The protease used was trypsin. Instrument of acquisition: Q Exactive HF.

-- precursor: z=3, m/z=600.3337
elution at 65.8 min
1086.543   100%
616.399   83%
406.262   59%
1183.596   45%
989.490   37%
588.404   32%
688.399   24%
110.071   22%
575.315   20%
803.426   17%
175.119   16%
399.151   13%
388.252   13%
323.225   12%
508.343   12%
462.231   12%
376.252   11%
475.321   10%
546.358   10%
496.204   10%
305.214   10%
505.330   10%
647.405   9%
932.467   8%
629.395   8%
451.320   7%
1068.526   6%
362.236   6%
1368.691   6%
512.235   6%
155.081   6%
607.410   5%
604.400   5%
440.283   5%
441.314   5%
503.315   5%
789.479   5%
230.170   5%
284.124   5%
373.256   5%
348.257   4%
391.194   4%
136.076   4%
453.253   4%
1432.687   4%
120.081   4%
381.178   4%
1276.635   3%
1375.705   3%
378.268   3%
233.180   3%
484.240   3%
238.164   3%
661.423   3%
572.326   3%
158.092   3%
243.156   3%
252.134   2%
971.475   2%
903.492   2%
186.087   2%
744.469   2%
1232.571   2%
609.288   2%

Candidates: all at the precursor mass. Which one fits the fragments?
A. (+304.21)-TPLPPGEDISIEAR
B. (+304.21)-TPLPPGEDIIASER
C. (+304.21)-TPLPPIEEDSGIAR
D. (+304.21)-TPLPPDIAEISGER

(+304.21)-TPLPPGEDIIASER, listed as B. Per candidate, the matched b and y ions number 11 for A, 13 for B, 7 for C and 7 for D.

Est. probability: 0.99
Peak assignments: 175.119 = y(1) | 391.194 = y(3) | 462.231 = y(4) | 575.315 = y(5) | 688.399 = y(6) | 803.426 = y(7) | 932.467 = y(8) | 989.490 = y(9) | 1086.543 = y(10) | 1183.596 = y(11) | 406.262 = b(1) | 503.315 = b(2) | 616.399 = b(3) | 158.092 = y(1)-NH3 | 971.475 = y(9)-H2O | 1068.526 = y(10)-H2O | 378.268 = a(1) | 475.321 = a(2) | 588.404 = a(3) | 155.081 = int(PG) | 252.134 = int(PPG) | 284.124 = int(PGE) | 381.178 = int(PPGE) | 399.151 = int(PGED) | 496.204 = int(PPGED) | 512.235 = int(PGEDI) | 609.288 = int(PPGEDI) | 305.214 = tag ion